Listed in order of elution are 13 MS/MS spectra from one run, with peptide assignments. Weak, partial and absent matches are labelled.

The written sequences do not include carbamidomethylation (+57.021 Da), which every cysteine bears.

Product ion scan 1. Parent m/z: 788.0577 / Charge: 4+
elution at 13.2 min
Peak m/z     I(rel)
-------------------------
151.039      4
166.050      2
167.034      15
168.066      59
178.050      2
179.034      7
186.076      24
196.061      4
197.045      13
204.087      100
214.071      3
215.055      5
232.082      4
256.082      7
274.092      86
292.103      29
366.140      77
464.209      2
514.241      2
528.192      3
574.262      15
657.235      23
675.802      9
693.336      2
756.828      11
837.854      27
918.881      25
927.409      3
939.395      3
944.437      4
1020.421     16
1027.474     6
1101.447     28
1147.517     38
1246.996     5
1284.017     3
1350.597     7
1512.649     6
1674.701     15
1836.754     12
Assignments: no assignments
Sequence: no confident match

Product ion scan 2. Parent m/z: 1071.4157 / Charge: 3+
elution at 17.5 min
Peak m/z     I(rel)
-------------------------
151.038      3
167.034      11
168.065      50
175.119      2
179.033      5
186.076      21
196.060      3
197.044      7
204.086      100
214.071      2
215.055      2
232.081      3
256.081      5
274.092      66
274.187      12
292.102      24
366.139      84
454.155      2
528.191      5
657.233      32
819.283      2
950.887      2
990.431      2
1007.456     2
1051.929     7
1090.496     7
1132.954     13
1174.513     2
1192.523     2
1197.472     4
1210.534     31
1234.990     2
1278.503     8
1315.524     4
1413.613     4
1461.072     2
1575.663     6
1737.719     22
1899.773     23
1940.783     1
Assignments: 175.119 is y1 +R | 274.187 is y2 +V | 168.065 is oxonium HexNAc-2H2O | 186.076 is oxonium HexNAc-H2O | 204.086 is oxonium HexNAc | 274.092 is oxonium NeuAc-H2O | 292.102 is oxonium NeuAc | 366.139 is oxonium HexHexNAc | 528.191 is oxonium Hex2HexNAc | 657.233 is oxonium HexHexNAcNeuAc | 1007.456 is Y0 | 1210.534 is Y1 | 1413.613 is Y2 | 1575.663 is Y3 | 1737.719 is Y4 | 1899.773 is Y5
Sequence: GICN[Glycan:HexNAc4Hex5NeuAc2]SSDVR (90%)
Mods: an N-glycan of composition HexNAc4Hex5NeuAc2 on N4

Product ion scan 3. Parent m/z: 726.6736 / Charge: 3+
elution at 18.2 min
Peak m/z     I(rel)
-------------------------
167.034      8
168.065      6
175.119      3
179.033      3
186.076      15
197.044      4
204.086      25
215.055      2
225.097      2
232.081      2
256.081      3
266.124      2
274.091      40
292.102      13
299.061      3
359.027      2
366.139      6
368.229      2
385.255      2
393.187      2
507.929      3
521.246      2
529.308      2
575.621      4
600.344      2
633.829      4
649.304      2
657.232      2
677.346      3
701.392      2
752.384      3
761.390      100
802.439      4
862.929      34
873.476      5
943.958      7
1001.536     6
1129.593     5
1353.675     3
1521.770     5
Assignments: 175.119 is y1 +R | 385.255 is y3 +PL | 529.308 is y5 +GS | 600.344 is y6 +A | 701.392 is y7 +T | 802.439 is y8 +T | 873.476 is y9 +A | 1001.536 is y10 +Q | 1129.593 is y11 +Q | 633.829 is y12(2+) +H | 1353.675 is y13 +S | 677.346 is y13(2+) | 393.187 is b4 | 521.246 is b5 +Q | 649.304 is b6 +Q | 368.229 is y3-NH3 | 168.065 is oxonium HexNAc-2H2O | 186.076 is oxonium HexNAc-H2O | 204.086 is oxonium HexNAc | 274.091 is oxonium NeuAc-H2O | 292.102 is oxonium NeuAc | 366.139 is oxonium HexHexNAc | 507.929 is Y0(3+) | 575.621 is Y1(3+) | 657.232 is oxonium HexHexNAcNeuAc | 761.390 is Y0(2+) | 862.929 is Y1(2+) | 1521.770 is Y0 | 225.097 is SH internal | 266.124 is HQ internal
Sequence: APSHQQATTAGSPLR, carrying O-linked sugar of composition HexNAc1Hex1NeuAc1 (+656.228 Da) at an undetermined site (90%)

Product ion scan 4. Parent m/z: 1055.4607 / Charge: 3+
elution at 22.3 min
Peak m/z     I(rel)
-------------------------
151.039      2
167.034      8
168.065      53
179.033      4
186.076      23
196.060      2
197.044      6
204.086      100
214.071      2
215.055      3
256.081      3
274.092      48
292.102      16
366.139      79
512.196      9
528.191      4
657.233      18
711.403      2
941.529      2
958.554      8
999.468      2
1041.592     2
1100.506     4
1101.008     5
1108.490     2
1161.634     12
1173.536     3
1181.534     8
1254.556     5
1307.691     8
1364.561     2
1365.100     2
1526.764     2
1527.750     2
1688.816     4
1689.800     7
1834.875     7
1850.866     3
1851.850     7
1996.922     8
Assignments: no assignments
Sequence: not identified

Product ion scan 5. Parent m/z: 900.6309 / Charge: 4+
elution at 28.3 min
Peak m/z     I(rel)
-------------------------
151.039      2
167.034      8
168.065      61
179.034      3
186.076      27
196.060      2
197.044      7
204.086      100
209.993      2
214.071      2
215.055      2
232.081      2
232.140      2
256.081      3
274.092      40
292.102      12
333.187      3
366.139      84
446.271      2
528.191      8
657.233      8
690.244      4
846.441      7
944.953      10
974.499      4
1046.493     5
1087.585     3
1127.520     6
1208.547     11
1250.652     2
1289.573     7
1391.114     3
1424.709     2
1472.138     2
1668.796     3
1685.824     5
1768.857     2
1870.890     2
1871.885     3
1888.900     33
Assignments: 232.140 is y2 +GR | 333.187 is y3 +T | 446.271 is y4 +I | 846.441 is y8 | 974.499 is y9 +Q | 1087.585 is y10 +L | 1250.652 is y11 +Y | 1424.709 is y13 +SS | 168.065 is oxonium HexNAc-2H2O | 186.076 is oxonium HexNAc-H2O | 204.086 is oxonium HexNAc | 274.092 is oxonium NeuAc-H2O | 292.102 is oxonium NeuAc | 366.139 is oxonium HexHexNAc | 528.191 is oxonium Hex2HexNAc | 657.233 is oxonium HexHexNAcNeuAc | 944.953 is Y1(2+) | 1046.493 is Y2(2+) | 1127.520 is Y3(2+) | 1208.547 is Y4(2+) | 1289.573 is Y5(2+) | 1685.824 is Y0 | 1888.900 is Y1
Sequence: FN[Glycan:HexNAc4Hex5NeuAc1]SSYLQGTNQITGR (90%)
Mods: an N-glycan of composition HexNAc4Hex5NeuAc1 on N2

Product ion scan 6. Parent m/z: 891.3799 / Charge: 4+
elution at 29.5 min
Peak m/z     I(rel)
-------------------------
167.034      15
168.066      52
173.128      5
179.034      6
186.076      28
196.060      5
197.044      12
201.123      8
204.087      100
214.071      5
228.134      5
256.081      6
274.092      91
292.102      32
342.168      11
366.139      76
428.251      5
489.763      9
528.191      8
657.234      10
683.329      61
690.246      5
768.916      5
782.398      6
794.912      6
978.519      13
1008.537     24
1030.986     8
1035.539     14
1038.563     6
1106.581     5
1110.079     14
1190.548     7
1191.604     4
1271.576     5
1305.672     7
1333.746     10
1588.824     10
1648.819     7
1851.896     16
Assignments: no assignments
Sequence: unidentified

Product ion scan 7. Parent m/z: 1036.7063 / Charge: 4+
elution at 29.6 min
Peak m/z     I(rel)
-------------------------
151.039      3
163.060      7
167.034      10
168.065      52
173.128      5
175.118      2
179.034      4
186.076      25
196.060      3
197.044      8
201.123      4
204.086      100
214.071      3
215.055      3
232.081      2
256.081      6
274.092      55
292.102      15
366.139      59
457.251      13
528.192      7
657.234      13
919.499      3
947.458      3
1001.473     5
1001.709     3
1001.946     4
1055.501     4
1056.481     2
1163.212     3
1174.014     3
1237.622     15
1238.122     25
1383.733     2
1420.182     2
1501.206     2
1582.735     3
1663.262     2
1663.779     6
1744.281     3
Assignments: 175.118 is y1 +R | 457.251 is y4 +PAN | 919.499 is y8 | 201.123 is b2 +TV | 173.128 is a2 | 168.065 is oxonium HexNAc-2H2O | 186.076 is oxonium HexNAc-H2O | 204.086 is oxonium HexNAc | 274.092 is oxonium NeuAc-H2O | 292.102 is oxonium NeuAc | 366.139 is oxonium HexHexNAc | 528.192 is oxonium Hex2HexNAc | 657.234 is oxonium HexHexNAcNeuAc | 1237.622 is Y1(2+) | 1420.182 is Y3(2+) | 1501.206 is Y4(2+) | 1238.122 is Y1(2+) iso1
Sequence: TVLTPATNHM[Oxidation]GN[Glycan:HexNAc3Hex6NeuAc1]VTFTIPANR (90%)
Mods: oxidation on M10 and an N-glycan of composition HexNAc3Hex6NeuAc1 on N12

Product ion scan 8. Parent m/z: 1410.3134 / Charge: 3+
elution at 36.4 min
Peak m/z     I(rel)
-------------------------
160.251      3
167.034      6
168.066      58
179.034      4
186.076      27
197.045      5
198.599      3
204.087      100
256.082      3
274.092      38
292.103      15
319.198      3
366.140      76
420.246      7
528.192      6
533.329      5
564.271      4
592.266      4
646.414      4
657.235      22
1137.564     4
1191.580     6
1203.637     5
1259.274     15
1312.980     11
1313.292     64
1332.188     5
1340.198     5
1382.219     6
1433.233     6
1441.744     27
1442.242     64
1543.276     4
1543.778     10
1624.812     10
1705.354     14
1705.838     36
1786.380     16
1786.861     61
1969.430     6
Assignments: 319.198 is y3 +TAK | 420.246 is y4 +T | 533.329 is y5 +L | 646.414 is y6 +L | 1203.637 is y10 | 592.266 is b5 | 564.271 is a5 | 168.066 is oxonium HexNAc-2H2O | 186.076 is oxonium HexNAc-H2O | 204.087 is oxonium HexNAc | 274.092 is oxonium NeuAc-H2O | 292.103 is oxonium NeuAc | 366.140 is oxonium HexHexNAc | 528.192 is oxonium Hex2HexNAc | 657.235 is oxonium HexHexNAcNeuAc | 1340.198 is Y0(2+) | 1441.744 is Y1(2+) | 1543.276 is Y2(2+) | 1442.242 is Y1(2+) iso1 | 1543.778 is Y2(2+) iso1
Sequence: MVSHHN[Glycan:HexNAc3Hex4NeuAc1]LTTGATLINEQWLLTTAK isolated at M+1 (90%)
Mods: an N-glycan of composition HexNAc3Hex4NeuAc1 on N6

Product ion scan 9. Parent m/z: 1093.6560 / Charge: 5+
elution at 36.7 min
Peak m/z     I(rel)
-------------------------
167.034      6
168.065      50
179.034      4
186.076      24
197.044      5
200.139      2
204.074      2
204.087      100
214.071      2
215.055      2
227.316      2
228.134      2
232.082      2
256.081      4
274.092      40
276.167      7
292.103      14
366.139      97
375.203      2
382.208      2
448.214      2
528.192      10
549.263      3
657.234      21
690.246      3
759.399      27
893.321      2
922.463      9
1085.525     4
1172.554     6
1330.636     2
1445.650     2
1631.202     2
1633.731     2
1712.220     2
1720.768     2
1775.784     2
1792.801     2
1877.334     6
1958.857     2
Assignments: 276.167 is y2 +TR | 448.214 is y4 +GD | 549.263 is y5 +T | 759.399 is y7 +PL | 922.463 is y8 +Y | 1085.525 is y9 +Y | 1172.554 is y10 +S | 1330.636 is y12 +SA | 1445.650 is y13 +D | 1633.731 is y15 +ST | 1720.768 is y16 +S | 228.134 is b2 +QV | 375.203 is b3 +F | 200.139 is a2 | 168.065 is oxonium HexNAc-2H2O | 186.076 is oxonium HexNAc-H2O | 204.087 is oxonium HexNAc | 274.092 is oxonium NeuAc-H2O | 292.103 is oxonium NeuAc | 366.139 is oxonium HexHexNAc | 528.192 is oxonium Hex2HexNAc | 657.234 is oxonium HexHexNAcNeuAc | 1775.784 is Y0(2+) | 1877.334 is Y1(2+) | 382.208 is PGLN internal
Sequence: QVFPGLNYCTSGAYSNASSTDSASYYPLTGDTR plus an N-glycan of composition HexNAc4Hex5NeuAc1 (+1913.677 Da), site not determined (90%)

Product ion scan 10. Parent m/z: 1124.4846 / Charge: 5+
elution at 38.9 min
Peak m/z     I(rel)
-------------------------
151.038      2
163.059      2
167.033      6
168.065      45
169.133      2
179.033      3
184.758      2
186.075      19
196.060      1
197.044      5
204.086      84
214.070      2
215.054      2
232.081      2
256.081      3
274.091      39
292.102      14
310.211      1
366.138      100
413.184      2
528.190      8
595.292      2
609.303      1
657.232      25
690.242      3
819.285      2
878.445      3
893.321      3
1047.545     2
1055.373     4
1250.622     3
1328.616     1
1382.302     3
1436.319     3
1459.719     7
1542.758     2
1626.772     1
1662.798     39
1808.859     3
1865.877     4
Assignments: no assignments
Sequence: unassigned

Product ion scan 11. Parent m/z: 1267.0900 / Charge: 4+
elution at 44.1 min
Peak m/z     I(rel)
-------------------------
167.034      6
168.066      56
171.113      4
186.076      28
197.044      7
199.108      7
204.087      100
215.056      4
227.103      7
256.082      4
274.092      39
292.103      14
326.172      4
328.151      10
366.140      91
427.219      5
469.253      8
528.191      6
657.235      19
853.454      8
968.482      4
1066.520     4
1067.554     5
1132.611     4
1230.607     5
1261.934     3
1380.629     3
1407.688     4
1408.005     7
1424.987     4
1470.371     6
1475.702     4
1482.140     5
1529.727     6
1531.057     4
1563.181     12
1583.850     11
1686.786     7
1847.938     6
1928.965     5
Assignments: no assignments
Sequence: unidentified

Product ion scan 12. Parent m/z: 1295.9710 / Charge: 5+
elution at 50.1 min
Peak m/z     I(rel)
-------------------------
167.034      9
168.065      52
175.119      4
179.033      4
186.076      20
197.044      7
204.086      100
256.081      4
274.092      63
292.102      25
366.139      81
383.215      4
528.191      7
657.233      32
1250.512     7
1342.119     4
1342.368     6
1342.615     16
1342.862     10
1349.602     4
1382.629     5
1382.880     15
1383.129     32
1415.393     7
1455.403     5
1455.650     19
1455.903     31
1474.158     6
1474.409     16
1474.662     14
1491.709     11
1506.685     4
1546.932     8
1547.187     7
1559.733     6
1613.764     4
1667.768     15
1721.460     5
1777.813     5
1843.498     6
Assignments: no assignments
Sequence: no reliable match

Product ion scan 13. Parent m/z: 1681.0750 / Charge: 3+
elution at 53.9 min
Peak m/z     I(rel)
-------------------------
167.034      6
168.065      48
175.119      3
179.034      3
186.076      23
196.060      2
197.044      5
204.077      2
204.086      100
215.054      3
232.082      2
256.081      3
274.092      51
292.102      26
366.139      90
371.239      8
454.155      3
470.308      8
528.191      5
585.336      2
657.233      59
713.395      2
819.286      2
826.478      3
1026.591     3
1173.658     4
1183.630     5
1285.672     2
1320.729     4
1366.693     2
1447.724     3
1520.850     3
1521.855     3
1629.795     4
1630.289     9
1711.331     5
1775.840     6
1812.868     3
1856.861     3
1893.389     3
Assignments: no assignments
Sequence: no confident match

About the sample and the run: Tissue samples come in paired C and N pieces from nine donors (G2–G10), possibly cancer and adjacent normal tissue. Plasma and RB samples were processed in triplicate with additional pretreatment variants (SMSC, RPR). Proteins digested either in solution (ISD) or by protein aggregation capture (PAC); optional plasma pretreatments coded SMSC and RPR; LC-MS/MS proteomics. Conditions of this sample: material: plasma. Digestion: trypsin. Ion dissociation was performed by HCD.